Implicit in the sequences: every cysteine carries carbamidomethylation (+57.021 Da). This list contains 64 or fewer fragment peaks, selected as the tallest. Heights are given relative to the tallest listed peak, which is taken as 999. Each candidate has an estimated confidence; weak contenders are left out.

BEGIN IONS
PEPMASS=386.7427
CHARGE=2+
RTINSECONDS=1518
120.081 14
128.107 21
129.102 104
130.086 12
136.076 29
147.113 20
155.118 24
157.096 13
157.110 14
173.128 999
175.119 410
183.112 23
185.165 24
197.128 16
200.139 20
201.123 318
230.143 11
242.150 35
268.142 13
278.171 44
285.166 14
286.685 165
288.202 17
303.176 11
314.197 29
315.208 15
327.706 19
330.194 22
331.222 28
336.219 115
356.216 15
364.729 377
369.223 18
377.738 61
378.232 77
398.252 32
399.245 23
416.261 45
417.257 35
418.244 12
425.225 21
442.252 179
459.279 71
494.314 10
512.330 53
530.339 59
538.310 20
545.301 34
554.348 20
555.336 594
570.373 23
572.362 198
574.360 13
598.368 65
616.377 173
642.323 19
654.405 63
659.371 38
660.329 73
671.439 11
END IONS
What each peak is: y1 +R = 175.119, y2 +L = 288.202, y5 +GAR = 572.362, y5^2 = 286.685, y6^2 +V = 336.219, b2 +TV = 201.123, b6 = 598.368, y1-H2O = 157.110, y5-NH3 = 555.336, y5-NH3^2 = 278.171, y6-NH3 = 654.405, y6-NH3^2 = 327.706, b2-H2O = 183.112, a2 = 173.128, a6 = 570.373, precursor-H2O^2 = 377.738, precursor-NH3^2 = 378.232, int. VG-CO = 129.102, int. VG = 157.096, int. GAR = 285.166, int. GARL = 398.252
Putative peptide: TVGARLR (possible, 60%)

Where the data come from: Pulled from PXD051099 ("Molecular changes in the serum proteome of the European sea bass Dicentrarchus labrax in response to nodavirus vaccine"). Sample origin: Dicentrarchus labrax. Sample details: material: blood serum. The proteins underwent trypsin digestion. Measured on Orbitrap Exploris 480.